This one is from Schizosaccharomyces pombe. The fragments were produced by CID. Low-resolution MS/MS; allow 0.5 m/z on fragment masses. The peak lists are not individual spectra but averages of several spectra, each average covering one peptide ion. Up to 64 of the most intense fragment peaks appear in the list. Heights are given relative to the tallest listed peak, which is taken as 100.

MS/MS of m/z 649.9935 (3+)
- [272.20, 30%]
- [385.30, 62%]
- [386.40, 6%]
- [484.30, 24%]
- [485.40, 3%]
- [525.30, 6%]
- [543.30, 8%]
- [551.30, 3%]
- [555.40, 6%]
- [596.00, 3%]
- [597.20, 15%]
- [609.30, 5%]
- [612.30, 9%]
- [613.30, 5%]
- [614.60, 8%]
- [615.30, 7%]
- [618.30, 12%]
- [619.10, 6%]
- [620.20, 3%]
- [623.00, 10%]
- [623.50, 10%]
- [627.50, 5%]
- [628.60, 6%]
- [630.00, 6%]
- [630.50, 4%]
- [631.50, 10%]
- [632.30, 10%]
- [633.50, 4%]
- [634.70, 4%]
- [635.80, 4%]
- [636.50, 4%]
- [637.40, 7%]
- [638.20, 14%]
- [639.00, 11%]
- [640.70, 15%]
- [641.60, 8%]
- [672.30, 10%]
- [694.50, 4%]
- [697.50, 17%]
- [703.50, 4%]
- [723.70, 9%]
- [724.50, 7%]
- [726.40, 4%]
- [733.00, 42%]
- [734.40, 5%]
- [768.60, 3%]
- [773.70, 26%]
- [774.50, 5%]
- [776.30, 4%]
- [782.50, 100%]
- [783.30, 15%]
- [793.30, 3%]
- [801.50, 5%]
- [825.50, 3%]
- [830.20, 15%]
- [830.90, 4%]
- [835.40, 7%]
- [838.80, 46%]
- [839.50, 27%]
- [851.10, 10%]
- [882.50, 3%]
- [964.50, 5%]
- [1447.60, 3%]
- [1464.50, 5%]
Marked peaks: [(272.20, "y2 +PR"), (385.30, "y3 +I"), (484.30, "y4 +V"), (555.40, "y5 +A"), (612.30, "y6 +G"), (726.40, "y7 +N"), (703.50, "y12 2+"), (543.30, "b5"), (672.30, "b6 +E"), (835.40, "b7 +Y"), (964.50, "b8 +E"), (697.50, "b12 2+"), (1464.50, "b13 +A"), (733.00, "b13 2+"), (782.50, "b14 2+ +V"), (838.80, "b15 2+ +I"), (801.50, "y14-H2O 2+"), (851.10, "y15-H2O 2+"), (525.30, "b5-H2O"), (1447.60, "b13-NH3"), (386.40, "y3 iso1"), (485.40, "y4 iso1")]
Putative peptide: TQVTIEYEEENGAVIPR - 0.99
Modifications: none
Elemental formula: C84H134N22O31
Theoretical neutral mass: 1946.9585 Da
Bond coverage: 10 of 16
Protein match: S-adenosylmethionine synthase (sam1, O60198)
Taxon: Schizosaccharomyces pombe